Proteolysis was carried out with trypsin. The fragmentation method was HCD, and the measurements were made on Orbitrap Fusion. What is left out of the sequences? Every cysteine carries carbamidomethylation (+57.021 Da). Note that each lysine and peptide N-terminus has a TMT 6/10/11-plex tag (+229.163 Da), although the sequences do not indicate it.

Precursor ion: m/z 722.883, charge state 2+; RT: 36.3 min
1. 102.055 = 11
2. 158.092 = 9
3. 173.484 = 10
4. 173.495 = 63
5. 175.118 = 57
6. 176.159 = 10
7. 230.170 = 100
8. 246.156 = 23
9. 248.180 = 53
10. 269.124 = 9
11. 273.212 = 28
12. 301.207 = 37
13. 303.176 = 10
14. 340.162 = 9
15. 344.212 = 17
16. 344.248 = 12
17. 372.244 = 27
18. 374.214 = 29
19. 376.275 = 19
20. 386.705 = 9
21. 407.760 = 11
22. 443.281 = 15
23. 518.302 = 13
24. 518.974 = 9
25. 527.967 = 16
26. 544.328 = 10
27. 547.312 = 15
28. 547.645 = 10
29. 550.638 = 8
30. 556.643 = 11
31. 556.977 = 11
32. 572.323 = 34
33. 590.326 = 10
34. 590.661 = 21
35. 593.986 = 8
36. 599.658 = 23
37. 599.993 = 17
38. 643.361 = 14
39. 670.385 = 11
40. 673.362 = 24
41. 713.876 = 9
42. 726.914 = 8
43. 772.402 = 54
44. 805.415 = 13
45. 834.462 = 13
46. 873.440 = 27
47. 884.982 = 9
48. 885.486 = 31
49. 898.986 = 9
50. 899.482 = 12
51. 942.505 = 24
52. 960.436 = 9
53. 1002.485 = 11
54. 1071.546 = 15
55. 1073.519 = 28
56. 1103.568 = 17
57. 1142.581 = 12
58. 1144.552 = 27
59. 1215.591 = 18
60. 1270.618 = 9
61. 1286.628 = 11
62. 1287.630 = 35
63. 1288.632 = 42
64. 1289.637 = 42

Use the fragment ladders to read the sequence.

The precursor at m/z 722.883, charge 2+, has a neutral mass of 1443.751 Da.

For the y series, read from the C-terminus and start from water plus a proton (19.018):
y1 175.118: +156.100 = R
y2 303.176: +128.058 = Q
y3 374.214: +71.038 = A
y 673.362: +299.148 = a mass that would fit L/I + W
y 873.440: +200.078 = a mass that would fit A + E
y 1002.485: +129.045 = E
y 1073.519: +71.034 = A
y 1144.552: +71.033 = A
What remains between the final y ion and the whole peptide (MH+)? 300.21 = A with the terminal +229.16

Beginning at a proton (1.007), read the b ions from the N-terminus:
b1 301.207: +300.200 = A with the terminal +229.16
b2 372.244: +71.037 = A
b3 443.281: +71.037 = A
b4 572.323: +129.042 = E
b5 643.361: +71.038 = A
b6 772.402: +129.041 = E
b7 885.486: +113.084 = L/I
b8 942.505: +57.019 = G
b9 1071.546: +129.041 = E
b10 1142.581: +71.035 = A
The whole peptide (MH+ - H2O) lies 284.17 above the last b ion, matching a mass that would fit Q + R

Assigned peptide AAAEAELGEAQR, theoretical mass 1443.752 Da. The steps do not tell L from I, so the letters chosen there are not shown by the ladders.

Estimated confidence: 99%
Assignments:
| m/z | ion |
|---|---|
| 230.170 | cleaved tag |
| 175.118 | y1 |
| 772.402 | b6 |
| 301.207 | b1 |
| 572.323 | b4 |
| 885.486 | b7 |
| 374.214 | y3 |
| 273.212 | a1 |
| 1073.519 | y10 |
| 372.244 | b2 |
| 1144.552 | y11 |
| 873.440 | y8 |
| 942.505 | b8 |
| 673.362 | y6 |
| 443.281 | b3 |
| 1071.546 | b9 |
| 643.361 | b5 |
| 344.248 | a2 |
| 1142.581 | b10 |
| 102.055 | imm E |
| 1002.485 | y9 |
| 544.328 | a4 |
| 303.176 | y2 |
| 158.092 | y1-NH3 |
| 713.876 | parent-H2O^2 |